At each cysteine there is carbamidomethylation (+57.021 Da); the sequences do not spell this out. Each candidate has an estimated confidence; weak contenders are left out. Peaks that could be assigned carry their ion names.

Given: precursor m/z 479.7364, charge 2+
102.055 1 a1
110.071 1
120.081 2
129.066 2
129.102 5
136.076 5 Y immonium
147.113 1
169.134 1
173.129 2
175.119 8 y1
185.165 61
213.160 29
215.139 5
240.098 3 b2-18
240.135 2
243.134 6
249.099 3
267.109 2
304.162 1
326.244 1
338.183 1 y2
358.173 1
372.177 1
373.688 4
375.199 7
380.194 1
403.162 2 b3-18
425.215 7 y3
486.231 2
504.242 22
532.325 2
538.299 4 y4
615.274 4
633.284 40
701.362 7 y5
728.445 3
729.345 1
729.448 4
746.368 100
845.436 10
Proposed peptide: EQYLSYR [0.90]
Chemical formula: C43H63N11O14
Monoisotopic mass: 957.4556 Da
Cleavages seen: 5 of 6
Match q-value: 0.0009
Protein: Nucleoporin p58/p45 (Nup58, G3H8R9)
Protein's organism: Cricetulus griseus
Further peaks fit a co-eluting peptide: LVIEEAER (2+, m/z 479.76): 213.160 -> b2; 304.162 -> y2; 326.244 -> b3; 375.199 -> y3; 504.242 -> y4; 633.284 -> y5; 746.368 -> y6; 845.436 -> y7

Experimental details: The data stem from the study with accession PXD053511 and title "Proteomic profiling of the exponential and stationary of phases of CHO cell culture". Derived from Cricetulus griseus. Conditions of this sample: strain: CHO-K1GS (non-antibody producing); material: cell pellet; medium: CD FortiCHO with 4 mM L-glutamine; treatment: cycloheximide before harvest; dose: 100 µg/ml for 5 min; time: 96 h (exponential phase). Proteolytic enzyme: trypsin. Run on Orbitrap Eclipse, fragmented with HCD.